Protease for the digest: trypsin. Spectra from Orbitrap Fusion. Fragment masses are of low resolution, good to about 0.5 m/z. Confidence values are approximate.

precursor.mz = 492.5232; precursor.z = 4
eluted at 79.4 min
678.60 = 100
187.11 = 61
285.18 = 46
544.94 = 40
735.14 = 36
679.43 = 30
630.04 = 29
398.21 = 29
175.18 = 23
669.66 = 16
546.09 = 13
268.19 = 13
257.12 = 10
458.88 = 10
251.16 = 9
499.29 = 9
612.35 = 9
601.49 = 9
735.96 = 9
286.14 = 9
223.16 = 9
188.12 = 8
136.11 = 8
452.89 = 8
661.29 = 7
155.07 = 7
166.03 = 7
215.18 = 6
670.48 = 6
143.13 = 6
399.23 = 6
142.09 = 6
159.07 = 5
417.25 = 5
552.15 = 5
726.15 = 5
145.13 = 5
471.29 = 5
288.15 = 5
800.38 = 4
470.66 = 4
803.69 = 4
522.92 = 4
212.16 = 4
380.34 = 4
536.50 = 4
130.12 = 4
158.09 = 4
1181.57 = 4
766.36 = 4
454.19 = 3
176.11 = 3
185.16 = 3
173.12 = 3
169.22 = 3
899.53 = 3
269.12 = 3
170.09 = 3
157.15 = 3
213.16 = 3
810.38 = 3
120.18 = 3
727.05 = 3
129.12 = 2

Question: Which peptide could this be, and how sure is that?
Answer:
- TIFHLPGLTAVRDELER, 0.99

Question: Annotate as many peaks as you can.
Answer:
| m/z | ion |
|---|---|
| 120.18 | imm(F) |
| 157.15 | y1-18 |
| 158.09 | y1-17 |
| 175.18 | y1 |
| 187.11 | a2 |
| 215.18 | b2 |
| 417.25 | y3 |
| 458.88 | y7^2+ |
| 471.29 | a4 |
| 499.29 | b4 |
| 544.94 | y9^2+ |
| 601.49 | y10^2+ |
| 612.35 | b5 |
| 630.04 | y11^2+ |
| 661.29 | y5 |
| 678.60 | y12^2+ |
| 735.14 | y13^2+ |
| 766.36 | b7 |
| 800.38 | y6-17 |
| 803.69 | y14^2+ |
| 899.53 | y7-17 |

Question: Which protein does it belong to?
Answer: Formyltetrahydrofolate deformylase (purU, I7FIK2), residues 110 to 126.

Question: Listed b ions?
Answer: b2, b4, b5 and b7.